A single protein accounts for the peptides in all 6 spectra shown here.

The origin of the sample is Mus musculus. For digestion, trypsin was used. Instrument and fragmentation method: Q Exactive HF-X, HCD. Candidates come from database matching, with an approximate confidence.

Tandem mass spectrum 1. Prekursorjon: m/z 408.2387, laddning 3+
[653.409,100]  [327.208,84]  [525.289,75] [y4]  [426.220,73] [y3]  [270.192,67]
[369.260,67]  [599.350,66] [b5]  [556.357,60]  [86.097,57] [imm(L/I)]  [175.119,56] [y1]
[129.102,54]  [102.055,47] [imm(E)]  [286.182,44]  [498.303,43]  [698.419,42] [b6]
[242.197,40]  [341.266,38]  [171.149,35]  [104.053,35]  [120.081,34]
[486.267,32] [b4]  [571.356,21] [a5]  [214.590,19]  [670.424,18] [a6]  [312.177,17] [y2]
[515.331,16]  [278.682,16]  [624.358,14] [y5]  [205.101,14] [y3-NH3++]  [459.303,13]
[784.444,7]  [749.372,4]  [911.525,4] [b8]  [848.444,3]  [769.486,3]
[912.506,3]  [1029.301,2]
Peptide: SLREIVVNHR (firm)
Apparently also in the isolation window: RIVEQDTMPPKGVR, charge 4, m/z 407.23; its peaks: b2 270.192, b3 369.260, y4 459.303, b4 498.303, y5 556.357, y6 653.409, y7 784.444

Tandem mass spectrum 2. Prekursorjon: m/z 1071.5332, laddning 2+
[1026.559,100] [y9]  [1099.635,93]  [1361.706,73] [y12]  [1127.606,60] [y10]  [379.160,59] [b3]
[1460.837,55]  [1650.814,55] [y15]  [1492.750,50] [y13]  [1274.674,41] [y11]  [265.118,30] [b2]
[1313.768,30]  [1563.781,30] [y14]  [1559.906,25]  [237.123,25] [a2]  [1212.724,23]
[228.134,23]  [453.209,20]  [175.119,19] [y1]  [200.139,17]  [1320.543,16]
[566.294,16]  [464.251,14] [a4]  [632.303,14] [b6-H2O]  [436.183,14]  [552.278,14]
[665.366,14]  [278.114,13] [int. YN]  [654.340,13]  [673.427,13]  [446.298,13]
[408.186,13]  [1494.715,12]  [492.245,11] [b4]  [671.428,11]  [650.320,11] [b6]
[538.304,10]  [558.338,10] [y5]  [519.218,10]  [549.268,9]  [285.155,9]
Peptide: TYNISAMSFTPEELAQALR (firm)
Apparently also in the isolation window: LNGQGLVFTLPLTDQVSVIK, charge 2, m/z 1071.61; its peaks: b2 228.134, b3 285.155, y4 446.298, y6 673.427, y10 1099.635, y11 1212.724, y12 1313.768, y13 1460.837, y14 1559.906

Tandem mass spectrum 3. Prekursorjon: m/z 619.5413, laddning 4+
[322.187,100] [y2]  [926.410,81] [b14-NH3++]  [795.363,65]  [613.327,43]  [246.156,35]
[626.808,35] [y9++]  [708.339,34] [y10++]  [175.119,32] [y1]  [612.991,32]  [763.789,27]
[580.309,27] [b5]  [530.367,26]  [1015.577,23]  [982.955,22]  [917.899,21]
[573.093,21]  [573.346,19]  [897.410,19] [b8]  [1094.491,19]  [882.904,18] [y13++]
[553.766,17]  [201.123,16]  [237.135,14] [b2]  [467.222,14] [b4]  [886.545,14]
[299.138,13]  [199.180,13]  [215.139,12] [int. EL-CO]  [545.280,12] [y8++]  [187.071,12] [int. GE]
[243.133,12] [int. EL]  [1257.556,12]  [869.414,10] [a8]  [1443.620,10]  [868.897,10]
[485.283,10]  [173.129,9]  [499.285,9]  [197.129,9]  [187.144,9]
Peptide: VHTELMGEYYYYRYGLDFR (firm)

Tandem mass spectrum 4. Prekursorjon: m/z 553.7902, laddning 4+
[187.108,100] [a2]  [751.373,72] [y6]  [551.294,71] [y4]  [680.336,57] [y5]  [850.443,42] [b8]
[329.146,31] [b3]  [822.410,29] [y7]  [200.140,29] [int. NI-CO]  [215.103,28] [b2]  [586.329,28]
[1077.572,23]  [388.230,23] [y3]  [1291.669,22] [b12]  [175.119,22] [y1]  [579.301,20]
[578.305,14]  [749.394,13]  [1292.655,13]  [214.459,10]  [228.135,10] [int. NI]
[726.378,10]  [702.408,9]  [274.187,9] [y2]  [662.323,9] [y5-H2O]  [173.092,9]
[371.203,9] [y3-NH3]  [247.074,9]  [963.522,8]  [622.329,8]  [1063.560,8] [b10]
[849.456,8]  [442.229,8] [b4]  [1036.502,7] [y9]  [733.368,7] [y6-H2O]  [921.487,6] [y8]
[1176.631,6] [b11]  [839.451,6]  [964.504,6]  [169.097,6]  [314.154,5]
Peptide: DVNITGLHNVLDVAAEYNVR (firm)

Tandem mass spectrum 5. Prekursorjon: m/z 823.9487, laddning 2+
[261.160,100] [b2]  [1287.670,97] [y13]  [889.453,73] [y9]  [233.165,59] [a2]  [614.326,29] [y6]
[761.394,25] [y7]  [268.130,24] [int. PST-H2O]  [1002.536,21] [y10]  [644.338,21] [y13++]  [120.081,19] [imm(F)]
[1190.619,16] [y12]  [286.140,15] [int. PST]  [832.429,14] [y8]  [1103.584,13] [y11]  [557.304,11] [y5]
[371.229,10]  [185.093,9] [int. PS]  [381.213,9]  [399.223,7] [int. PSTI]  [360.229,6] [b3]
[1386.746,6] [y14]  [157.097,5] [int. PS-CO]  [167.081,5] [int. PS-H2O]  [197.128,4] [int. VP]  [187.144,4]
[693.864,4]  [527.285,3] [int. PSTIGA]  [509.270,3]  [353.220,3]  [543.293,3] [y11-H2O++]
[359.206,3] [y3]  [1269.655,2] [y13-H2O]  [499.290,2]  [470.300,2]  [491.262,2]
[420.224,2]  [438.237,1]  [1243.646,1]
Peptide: LFVPSTIGAFGPTSPR (firm)

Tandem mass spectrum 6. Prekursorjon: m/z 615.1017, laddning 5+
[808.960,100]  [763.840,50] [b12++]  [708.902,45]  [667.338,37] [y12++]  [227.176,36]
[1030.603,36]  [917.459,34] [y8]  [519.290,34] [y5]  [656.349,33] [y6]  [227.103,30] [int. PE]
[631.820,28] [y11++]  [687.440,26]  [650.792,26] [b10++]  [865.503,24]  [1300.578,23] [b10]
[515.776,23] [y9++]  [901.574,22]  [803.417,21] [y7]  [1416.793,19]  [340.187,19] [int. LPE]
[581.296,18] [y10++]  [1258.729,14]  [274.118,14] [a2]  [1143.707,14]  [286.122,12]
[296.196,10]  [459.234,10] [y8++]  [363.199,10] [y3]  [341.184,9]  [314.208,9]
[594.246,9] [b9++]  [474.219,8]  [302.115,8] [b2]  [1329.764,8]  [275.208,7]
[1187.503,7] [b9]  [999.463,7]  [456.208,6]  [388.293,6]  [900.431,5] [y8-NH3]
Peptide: DWGWKHDFDLPELVATMLNFHGVSTR (firm)
Apparently also in the isolation window: ILSISADIETIGEILKK, charge 3, m/z 615.03; its peaks: b2 227.176, y2 275.208, b3 314.208, y3 388.293, y6 687.440, y8 901.574, y10 1143.707, y11 1258.729, y12 1329.764, y13 1416.793

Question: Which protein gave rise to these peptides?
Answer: L-threonine 3-dehydrogenase, mitochondrial (Tdh, Q8K3F7).

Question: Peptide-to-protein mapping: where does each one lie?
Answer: SLREIVVNHR (112-121), DVNITGLHNVLDVAAEYNVR (145-164), LFVPSTIGAFGPTSPR (165-180), VHTELMGEYYYYRYGLDFR (200-218), TYNISAMSFTPEELAQALR (290-308), DWGWKHDFDLPELVATMLNFHGVSTR (343-368).

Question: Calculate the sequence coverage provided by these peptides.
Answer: A total of 110 of 373 residues (29%).